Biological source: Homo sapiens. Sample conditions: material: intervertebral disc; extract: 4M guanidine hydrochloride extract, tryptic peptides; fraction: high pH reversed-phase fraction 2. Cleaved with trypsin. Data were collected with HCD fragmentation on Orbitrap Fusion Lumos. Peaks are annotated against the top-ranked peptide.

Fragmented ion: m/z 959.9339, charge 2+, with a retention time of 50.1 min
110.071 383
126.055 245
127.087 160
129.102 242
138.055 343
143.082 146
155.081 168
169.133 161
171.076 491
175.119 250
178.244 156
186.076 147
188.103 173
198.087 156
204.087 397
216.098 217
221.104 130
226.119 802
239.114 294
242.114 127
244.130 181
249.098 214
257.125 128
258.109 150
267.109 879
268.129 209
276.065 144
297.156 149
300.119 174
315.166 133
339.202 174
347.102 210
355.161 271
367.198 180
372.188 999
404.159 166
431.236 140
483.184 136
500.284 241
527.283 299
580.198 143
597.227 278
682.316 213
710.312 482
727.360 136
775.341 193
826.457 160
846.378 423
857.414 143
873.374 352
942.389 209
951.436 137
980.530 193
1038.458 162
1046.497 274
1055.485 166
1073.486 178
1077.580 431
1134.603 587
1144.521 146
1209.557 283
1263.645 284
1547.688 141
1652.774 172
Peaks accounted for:
372.19 → y3 +PQQ
500.28 → y4 +K
775.34 → y6 +C[+57.0215]D
846.38 → y7 +A
1046.50 → y9 +SI
1209.56 → y10 +Y
267.11 → b2 +HE
483.18 → b4 +SE
597.23 → b5 +N
710.31 → b6 +L
873.37 → b7 +Y
1073.49 → b9 +SI
1144.52 → b10 +A
1547.69 → b13 +C[+57.0215]DK
257.13 → y2-H2O
258.11 → y2-NH3
355.16 → y3-NH3
249.10 → b2-H2O
580.20 → b5-NH3
942.39 → b8-H2O
1055.49 → b9-H2O
239.11 → a2
682.32 → a6
226.12 → internal-PQ
244.13 → internal-DK
276.07 → internal-C[+57.0215]D
347.10 → internal-AC[+57.0215]D
404.16 → internal-C[+57.0215]DK
110.07 → H immonium
Possible identities:
#1 HESENLYSIAC[+57.0215]DKPQQ (99%)
Modified residues: carbamidomethylation on C11
Chemical formula: C80H123N23O30S
Theoretical neutral mass: 1917.8527 Da
Mass error: +0.3 ppm
Bond coverage: 9 of 15
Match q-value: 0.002
From protein: Collagen alpha-2(VI) chain (COL6A2, P12110)
Protein positions: 767-782
Precursor neutral mass: 1917.853 Da
Residues the ladder does not order: H1-E2, S3-E4, S8-I9, C11-D12, P14-Q16